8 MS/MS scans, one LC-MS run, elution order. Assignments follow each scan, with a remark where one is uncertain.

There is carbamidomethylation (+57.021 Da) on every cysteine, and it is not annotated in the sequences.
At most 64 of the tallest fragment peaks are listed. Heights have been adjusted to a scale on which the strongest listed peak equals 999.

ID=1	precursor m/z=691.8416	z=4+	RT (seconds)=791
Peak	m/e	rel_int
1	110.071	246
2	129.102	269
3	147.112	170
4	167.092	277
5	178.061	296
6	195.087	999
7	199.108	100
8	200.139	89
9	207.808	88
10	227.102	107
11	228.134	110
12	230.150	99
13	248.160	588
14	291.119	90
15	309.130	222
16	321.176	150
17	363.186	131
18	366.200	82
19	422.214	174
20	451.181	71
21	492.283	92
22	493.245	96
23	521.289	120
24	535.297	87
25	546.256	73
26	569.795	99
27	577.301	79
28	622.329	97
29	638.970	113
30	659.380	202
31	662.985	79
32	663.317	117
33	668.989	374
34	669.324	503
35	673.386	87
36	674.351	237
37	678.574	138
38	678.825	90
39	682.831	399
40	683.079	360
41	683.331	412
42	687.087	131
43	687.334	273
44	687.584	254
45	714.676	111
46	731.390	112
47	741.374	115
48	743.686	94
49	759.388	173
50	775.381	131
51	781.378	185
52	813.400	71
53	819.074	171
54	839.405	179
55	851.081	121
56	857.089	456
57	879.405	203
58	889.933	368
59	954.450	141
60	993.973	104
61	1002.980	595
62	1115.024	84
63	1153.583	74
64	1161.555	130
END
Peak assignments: {"110.071": "H immonium", "129.102": "y1-H2O", "147.112": "y1", "167.092": "a2", "195.087": "b2", "199.108": "internal PE-CO", "200.139": "internal NI-CO", "227.102": "internal PE", "228.134": "internal NI", "230.150": "y2-H2O", "248.160": "y2", "291.119": "b3-H2O", "309.130": "b3", "363.186": "y3", "422.214": "b4", "493.245": "b9++", "535.297": "b5", "622.329": "b6", "668.989": "y18+++", "669.324": "y18+++ M+1", "687.087": "prec-H2O++++", "687.334": "prec-NH3++++", "687.584": "prec-NH3++++ M+1", "714.676": "y19+++", "731.390": "a7", "741.374": "b7-H2O", "743.686": "y20+++", "759.388": "b7", "775.381": "y14++", "781.378": "y21+++", "819.074": "y22+++", "839.405": "y15++", "857.089": "y23+++", "889.933": "y16++", "954.450": "y17++", "993.973": "y18-H2O++", "1002.980": "y18++", "1115.024": "y20++"}
Sequences that fit:
#1 GHNILSHPETQSQNSADRNVSKDTK as its M+1 isotope (0.99)

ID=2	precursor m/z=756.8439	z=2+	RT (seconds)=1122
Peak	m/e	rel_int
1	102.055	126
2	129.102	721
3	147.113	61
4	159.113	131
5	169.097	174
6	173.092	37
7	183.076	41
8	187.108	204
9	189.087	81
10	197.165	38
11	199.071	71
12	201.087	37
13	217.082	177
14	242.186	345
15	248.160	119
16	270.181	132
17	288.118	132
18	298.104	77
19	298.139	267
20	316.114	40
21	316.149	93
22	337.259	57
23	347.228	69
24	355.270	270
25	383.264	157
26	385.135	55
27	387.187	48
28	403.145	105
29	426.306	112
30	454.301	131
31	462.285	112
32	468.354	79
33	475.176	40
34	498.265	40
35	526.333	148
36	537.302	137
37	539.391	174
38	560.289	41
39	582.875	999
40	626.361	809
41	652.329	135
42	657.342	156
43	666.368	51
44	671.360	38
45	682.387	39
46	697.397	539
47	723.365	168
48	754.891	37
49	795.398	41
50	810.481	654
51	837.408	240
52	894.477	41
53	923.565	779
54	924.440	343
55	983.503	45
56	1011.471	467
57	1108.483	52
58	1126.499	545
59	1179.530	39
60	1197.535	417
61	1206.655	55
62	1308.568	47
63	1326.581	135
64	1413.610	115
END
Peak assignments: {"102.055": "E immonium", "129.102": "y1-H2O", "147.113": "y1", "159.113": "a2", "169.097": "b2-H2O", "187.108": "b2", "248.160": "y2", "288.118": "internal SEA", "298.104": "internal EAD-H2O", "298.139": "b3-H2O", "316.114": "internal EAD", "316.149": "b3", "347.228": "y3", "387.187": "b4", "403.145": "internal SEAD", "537.302": "y4", "652.329": "y5", "723.365": "y6", "837.408": "y7", "924.440": "y8", "1011.471": "y9", "1108.483": "y10-H2O", "1126.499": "y10", "1179.530": "y11-H2O", "1197.535": "y11", "1308.568": "y12-H2O", "1326.581": "y12", "1413.610": "y13"}
Sequences that fit:
#1 VSEADSSNADW(kyn)VTK (0.90)

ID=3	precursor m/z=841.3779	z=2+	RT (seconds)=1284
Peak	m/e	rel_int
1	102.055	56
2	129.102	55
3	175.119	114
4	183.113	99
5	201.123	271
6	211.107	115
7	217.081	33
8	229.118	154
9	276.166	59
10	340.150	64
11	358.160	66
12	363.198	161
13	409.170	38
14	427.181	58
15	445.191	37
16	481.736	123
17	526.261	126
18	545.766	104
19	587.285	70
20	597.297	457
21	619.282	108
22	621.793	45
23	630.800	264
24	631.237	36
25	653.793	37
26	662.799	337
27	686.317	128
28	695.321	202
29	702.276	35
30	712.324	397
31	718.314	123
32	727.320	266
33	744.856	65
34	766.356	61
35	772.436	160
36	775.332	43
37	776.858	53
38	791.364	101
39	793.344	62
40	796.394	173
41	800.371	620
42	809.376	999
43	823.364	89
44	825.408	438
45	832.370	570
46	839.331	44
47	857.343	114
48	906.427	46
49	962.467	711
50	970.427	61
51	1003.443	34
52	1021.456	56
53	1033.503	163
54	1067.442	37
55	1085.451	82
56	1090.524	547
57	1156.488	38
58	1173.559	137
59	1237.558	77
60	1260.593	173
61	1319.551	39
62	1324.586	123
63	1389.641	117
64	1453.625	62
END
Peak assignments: {"102.055": "a1", "175.119": "y1", "201.123": "a2", "211.107": "b2-H2O", "217.081": "internal ES", "229.118": "b2", "276.166": "y2", "340.150": "b3-H2O", "358.160": "b3", "363.198": "y3", "427.181": "b4-H2O", "445.191": "b4", "481.736": "y8++", "526.261": "y4", "545.766": "y10++", "587.285": "y11-CH4SO++", "597.297": "y5", "619.282": "y11++", "630.800": "y12-CH4SO++", "631.237": "b6-H2O", "653.793": "y12-H2O++", "662.799": "y12++", "695.321": "y13-CH4SO++", "702.276": "b7-H2O", "712.324": "y6", "718.314": "y13-H2O++", "727.320": "y13++", "744.856": "y14-CH4SO++", "776.858": "y14++", "793.344": "b8-CH4SO", "809.376": "prec-CH4SO++", "825.408": "y7", "832.370": "prec-H2O++", "839.331": "b8-H2O", "857.343": "b8", "906.427": "b9-CH4SO", "962.467": "y8", "970.427": "b9", "1021.456": "b10-CH4SO", "1033.503": "y9", "1067.442": "b10-H2O", "1085.451": "b10", "1090.524": "y10", "1156.488": "b11", "1173.559": "y11-CH4SO", "1237.558": "y11", "1260.593": "y12-CH4SO", "1319.551": "b12", "1324.586": "y12", "1389.641": "y13-CH4SO", "1453.625": "y13"}
Sequences that fit:
#1 EVESM(ox)GAHLN(deam)AYSTR (0.99)

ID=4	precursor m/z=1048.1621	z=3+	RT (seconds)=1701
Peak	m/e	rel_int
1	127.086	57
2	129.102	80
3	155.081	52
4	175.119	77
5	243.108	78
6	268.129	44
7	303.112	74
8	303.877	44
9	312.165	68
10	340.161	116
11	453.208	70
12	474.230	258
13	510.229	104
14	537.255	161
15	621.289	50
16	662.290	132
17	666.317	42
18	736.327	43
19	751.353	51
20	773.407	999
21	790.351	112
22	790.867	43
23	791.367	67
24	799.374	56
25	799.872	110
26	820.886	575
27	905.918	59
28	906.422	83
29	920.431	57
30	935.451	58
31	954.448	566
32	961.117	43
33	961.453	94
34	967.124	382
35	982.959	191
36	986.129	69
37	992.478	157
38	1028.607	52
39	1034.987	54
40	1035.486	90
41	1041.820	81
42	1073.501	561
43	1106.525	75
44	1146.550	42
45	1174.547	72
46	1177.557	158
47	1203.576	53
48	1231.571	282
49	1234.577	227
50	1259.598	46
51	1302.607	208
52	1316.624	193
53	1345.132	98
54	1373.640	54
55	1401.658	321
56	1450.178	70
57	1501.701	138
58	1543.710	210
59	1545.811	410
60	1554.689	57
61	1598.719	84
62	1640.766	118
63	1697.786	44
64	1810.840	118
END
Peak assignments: {"175.119": "y1", "799.374": "b7", "992.478": "y8"}
Sequences that fit:
#1 AYQSTFTGETNTPYSKQFVHSKSSQYR (0.20)
#2 MSLICSISNEVPEHPCVSPVSNHVYER as its M+2 isotope (0.15)
More than one sequence is compatible with the scan.

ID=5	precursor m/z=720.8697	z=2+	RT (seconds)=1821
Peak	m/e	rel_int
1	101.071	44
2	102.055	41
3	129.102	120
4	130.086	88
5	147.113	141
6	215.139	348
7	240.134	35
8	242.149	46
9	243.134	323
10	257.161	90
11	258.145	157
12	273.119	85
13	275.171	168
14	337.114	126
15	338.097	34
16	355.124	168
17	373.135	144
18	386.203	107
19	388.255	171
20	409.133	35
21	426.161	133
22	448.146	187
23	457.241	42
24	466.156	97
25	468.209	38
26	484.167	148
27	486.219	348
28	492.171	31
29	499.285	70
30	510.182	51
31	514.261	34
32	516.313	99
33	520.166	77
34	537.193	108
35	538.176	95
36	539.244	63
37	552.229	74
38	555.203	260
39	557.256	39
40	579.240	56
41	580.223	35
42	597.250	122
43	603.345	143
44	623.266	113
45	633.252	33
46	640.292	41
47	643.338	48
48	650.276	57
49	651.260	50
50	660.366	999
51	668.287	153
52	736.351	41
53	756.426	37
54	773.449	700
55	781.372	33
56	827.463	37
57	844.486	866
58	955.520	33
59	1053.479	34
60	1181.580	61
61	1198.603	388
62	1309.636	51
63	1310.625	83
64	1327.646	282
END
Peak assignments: {"101.071": "Q immonium", "102.055": "E immonium", "129.102": "y1-H2O", "130.086": "y1-NH3", "147.113": "y1", "215.139": "a2", "242.149": "internal QL", "243.134": "b2", "257.161": "y2-H2O", "258.145": "y2-NH3", "273.119": "internal GSQ", "275.171": "y2", "337.114": "internal D(-h2o)EQ-H2O", "355.124": "internal D(-h2o)EQ", "386.203": "internal LGSQ", "388.255": "y3", "426.161": "internal D(-h2o)EQA", "457.241": "internal SQLQ", "484.167": "internal ED(-h2o)EQ", "499.285": "y4-NH3", "516.313": "y4", "579.240": "b5-H2O", "580.223": "b5-NH3", "597.250": "b5", "603.345": "y5", "640.292": "a6", "643.338": "y6-NH3", "650.276": "b6-H2O", "651.260": "b6-NH3", "660.366": "y6", "668.287": "b6", "756.426": "y7-NH3", "773.449": "y7", "781.372": "b7", "827.463": "y8-NH3", "844.486": "y8", "955.520": "y9-NH3", "1053.479": "b10", "1181.580": "y11-NH3", "1198.603": "y11", "1309.636": "y12-H2O", "1310.625": "y12-NH3", "1327.646": "y12"}
Sequences that fit:
#1 IED(-h2o)EQALGSQLQK (0.70)
#2 IEDE(-h2o)QALGSQLQK (0.15)
The site of the modification is ambiguous.

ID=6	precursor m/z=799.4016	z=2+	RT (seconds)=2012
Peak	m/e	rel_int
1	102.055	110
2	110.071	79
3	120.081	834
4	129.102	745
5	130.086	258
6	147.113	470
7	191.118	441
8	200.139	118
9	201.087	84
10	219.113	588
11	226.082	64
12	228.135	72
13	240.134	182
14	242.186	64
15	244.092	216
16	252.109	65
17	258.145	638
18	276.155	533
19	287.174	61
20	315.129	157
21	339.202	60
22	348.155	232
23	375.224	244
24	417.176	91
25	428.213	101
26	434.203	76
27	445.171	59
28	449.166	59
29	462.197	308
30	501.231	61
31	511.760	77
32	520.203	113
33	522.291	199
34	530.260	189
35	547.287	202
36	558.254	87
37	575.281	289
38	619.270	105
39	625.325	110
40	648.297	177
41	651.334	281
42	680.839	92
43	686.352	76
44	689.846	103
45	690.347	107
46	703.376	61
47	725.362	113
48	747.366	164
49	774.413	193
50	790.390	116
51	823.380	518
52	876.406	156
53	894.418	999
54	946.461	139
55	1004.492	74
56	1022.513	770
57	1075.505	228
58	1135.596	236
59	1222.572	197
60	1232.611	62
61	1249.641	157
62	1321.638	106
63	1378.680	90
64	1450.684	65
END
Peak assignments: {"102.055": "E immonium", "120.081": "F immonium", "129.102": "y1-H2O", "130.086": "y1-NH3", "147.113": "y1", "191.118": "a2", "200.139": "internal KA", "201.087": "internal AE", "219.113": "b2", "226.082": "internal EN-H2O", "228.135": "internal NL", "242.186": "internal LK", "244.092": "internal EN", "258.145": "y2-H2O", "276.155": "y2", "315.129": "internal AEN", "348.155": "b3", "375.224": "y3", "428.213": "internal AENL", "434.203": "a4", "445.171": "b4-NH3", "449.166": "internal GDEF", "462.197": "b4", "511.760": "y9++", "522.291": "y4", "547.287": "a5", "558.254": "b5-NH3", "575.281": "b5", "625.325": "y11++", "651.334": "y5", "680.839": "y12-H2O++", "686.352": "b6-NH3", "689.846": "y12++", "690.347": "y12++ M+1", "703.376": "b6", "725.362": "y13++", "774.413": "b7", "790.390": "prec-NH3++", "823.380": "y7", "876.406": "y8-H2O", "894.418": "y8", "946.461": "b9", "1022.513": "y9", "1075.505": "b10", "1135.596": "y10", "1222.572": "b11", "1232.611": "y11-NH3", "1249.641": "y11", "1321.638": "b12", "1378.680": "y12", "1450.684": "b13"}
Sequences that fit:
#1 FAENLKAGDEFVEK as its M+1 isotope (0.99)

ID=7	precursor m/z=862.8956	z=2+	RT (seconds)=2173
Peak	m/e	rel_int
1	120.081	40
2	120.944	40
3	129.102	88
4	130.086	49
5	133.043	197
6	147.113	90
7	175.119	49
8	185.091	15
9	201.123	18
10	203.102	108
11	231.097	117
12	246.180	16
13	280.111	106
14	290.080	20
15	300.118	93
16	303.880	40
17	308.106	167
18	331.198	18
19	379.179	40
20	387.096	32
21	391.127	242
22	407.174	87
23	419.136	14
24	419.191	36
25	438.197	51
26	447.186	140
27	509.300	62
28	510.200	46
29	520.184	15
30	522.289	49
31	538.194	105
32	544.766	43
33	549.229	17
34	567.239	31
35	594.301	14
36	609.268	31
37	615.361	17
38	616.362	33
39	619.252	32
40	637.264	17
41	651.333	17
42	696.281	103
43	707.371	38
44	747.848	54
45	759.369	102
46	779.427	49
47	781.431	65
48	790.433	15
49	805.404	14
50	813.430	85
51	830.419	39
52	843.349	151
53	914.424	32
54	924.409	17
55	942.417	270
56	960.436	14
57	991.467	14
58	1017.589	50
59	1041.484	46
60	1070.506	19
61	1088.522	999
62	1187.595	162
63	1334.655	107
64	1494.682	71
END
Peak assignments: {"120.081": "F immonium", "129.102": "y1-H2O", "130.086": "y1-NH3", "133.043": "C(cam) immonium", "147.113": "y1", "203.102": "a2", "231.097": "b2", "246.180": "y2", "280.111": "internal CF-CO", "290.080": "internal EC", "308.106": "internal CF", "391.127": "b3", "407.174": "internal CFV", "438.197": "internal PD(-h2o)DK", "510.200": "a4", "520.184": "b4-H2O", "522.289": "y4", "538.194": "b4", "544.766": "y9++", "567.239": "internal PD(-h2o)DKE", "594.301": "y10++", "609.268": "a5", "619.252": "b5-H2O", "637.264": "b5", "651.333": "y5", "696.281": "internal PD(-h2o)DKEE", "747.848": "y12++", "779.427": "y6", "991.467": "y8", "1070.506": "y9-H2O", "1088.522": "y9", "1187.595": "y10", "1334.655": "y11", "1494.682": "y12"}
Sequences that fit:
#1 TECFVPD(-h2o)DKEEFVK (0.45)
#2 TECFVPDD(-h2o)KEEFVK (0.45)
The site of the modification is ambiguous.

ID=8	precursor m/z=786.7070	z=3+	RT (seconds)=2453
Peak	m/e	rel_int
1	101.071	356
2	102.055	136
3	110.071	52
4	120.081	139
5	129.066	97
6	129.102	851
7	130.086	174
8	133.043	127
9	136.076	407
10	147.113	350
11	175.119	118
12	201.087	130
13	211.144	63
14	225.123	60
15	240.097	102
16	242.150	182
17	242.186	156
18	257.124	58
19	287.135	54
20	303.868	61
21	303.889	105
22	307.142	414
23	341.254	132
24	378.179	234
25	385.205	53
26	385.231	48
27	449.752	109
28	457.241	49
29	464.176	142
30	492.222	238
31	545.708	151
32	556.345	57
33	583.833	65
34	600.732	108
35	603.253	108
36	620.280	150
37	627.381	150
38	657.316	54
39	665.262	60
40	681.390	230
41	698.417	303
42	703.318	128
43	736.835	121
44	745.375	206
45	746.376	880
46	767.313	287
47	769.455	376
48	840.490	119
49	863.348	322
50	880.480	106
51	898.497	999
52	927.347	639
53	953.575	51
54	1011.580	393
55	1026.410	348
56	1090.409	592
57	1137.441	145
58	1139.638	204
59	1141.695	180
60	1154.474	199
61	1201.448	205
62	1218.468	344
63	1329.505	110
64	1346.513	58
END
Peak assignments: {"101.071": "Q immonium", "102.055": "E immonium", "129.102": "y1-H2O", "130.086": "y1-NH3", "133.043": "C(cam) immonium", "136.076": "Y immonium", "147.113": "y1", "201.087": "internal AE", "242.150": "internal LQ", "242.186": "b2", "257.124": "internal QQ", "287.135": "internal SQA", "307.142": "y2", "341.254": "b3", "378.179": "y3", "385.205": "internal AAEL", "385.231": "b8++", "449.752": "b9++", "464.176": "y7++", "492.222": "y4", "545.708": "y8++", "556.345": "b5", "603.253": "y5-NH3", "620.280": "y5", "627.381": "b6", "681.390": "b7-NH3", "698.417": "b7", "703.318": "y6-CH4SO", "767.313": "y6", "769.455": "b8", "863.348": "y7-CH4SO", "880.480": "b9-H2O", "898.497": "b9", "927.347": "y7", "1011.580": "b10", "1026.410": "y8-CH4SO", "1090.409": "y8", "1139.638": "b11", "1154.474": "y9-CH4SO", "1201.448": "y9-NH3", "1218.468": "y9", "1329.505": "y10-NH3", "1346.513": "y10"}
Sequences that fit:
#1 IKVSQAAAELQQYCM(ox)QNACK as its M+1 isotope (0.99)

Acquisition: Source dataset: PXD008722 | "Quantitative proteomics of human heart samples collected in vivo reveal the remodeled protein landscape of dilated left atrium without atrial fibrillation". The sample derives from Homo sapiens. Sample conditions: material: right atrium biopsy; clinical group: mitral valve regurgitation; fraction: 1. Peptides were generated by digestion with trypsin. Peptides were fragmented with HCD and the spectra were recorded on Q Exactive.